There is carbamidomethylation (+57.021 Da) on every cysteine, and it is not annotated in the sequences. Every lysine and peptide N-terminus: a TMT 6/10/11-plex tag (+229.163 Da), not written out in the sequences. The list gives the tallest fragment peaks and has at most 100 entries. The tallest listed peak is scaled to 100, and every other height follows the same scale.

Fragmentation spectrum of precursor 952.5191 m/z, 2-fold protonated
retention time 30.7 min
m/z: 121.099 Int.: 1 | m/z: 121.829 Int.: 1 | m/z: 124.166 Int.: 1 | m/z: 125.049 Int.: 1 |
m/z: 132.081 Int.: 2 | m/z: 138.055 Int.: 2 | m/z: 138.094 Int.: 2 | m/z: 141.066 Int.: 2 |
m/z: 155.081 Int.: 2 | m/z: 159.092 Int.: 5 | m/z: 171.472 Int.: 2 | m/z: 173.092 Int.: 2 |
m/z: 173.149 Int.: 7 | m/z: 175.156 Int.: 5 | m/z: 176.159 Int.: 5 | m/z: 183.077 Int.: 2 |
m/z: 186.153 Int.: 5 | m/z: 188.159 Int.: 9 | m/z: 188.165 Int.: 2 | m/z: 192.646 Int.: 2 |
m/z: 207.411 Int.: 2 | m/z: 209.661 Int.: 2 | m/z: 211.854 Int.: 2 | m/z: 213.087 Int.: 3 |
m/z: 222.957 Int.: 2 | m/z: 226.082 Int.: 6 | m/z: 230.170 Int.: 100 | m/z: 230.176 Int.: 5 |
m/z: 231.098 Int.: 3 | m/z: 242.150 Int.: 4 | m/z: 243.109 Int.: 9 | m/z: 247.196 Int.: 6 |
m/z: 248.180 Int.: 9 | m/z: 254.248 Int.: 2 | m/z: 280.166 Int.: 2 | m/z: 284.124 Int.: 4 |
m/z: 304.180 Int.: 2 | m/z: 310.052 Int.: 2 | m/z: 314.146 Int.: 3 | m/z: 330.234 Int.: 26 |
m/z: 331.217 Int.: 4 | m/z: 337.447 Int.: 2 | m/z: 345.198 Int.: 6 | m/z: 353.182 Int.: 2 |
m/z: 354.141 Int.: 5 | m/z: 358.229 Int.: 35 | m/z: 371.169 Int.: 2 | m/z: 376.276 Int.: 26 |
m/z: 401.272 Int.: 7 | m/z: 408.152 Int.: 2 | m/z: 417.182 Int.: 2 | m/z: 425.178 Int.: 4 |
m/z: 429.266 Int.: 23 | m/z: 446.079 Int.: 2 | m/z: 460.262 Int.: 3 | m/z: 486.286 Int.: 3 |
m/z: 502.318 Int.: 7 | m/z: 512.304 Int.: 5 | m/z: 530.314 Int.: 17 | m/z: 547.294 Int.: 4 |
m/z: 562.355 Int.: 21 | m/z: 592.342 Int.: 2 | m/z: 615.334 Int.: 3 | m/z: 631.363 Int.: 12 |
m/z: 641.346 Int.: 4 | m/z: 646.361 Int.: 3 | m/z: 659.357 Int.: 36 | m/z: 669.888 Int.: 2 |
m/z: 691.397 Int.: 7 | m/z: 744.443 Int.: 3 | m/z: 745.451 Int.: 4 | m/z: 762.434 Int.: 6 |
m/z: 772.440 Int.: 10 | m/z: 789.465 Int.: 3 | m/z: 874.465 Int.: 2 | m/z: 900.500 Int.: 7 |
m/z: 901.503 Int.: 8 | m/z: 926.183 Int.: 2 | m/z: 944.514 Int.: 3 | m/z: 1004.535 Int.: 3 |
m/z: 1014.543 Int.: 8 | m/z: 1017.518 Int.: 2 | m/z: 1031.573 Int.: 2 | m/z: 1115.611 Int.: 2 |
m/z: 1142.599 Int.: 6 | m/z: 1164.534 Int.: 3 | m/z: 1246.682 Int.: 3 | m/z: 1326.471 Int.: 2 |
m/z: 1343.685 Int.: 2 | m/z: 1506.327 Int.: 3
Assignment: QATELQNQAEWK - near certain
Mods: only the fixed ones
Chemical formula: C78[13C]8H136N20[15N]2O26
Intensity explained: 70%
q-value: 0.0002
Protein's organism: Rattus norvegicus
Measured neutral mass: 1903.024 Da
Order not fixed by the main ion series: none
Annotated peaks:
155.081	int. AT-H2O
159.092	imm(W)
173.092	int. AT
213.087	int. TE-H2O
230.170	cleaved tag
231.098	int. TE
242.150	int. LQ
243.109	int. QN
314.146	int. NQA
330.234	a1
358.229	b1
371.169	int. QNQ
376.276	y1
401.272	a2
429.266	b2
502.318	a3
512.304	b3-H2O
530.314	b3
562.355	y2
631.363	a4
641.346	b4-H2O
659.357	b4
691.397	y3
744.443	a5
762.434	y4
772.440	b5
900.500	b6
901.503	b6 isotope
1004.535	y6
1014.543	b7
1142.599	b8

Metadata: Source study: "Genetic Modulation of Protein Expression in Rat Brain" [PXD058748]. The sample comes from Rattus norvegicus. Sample conditions: material: whole brain. The sample was digested using trypsin. For these measurements the instrument was Orbitrap Fusion and fragmentation was done by HCD.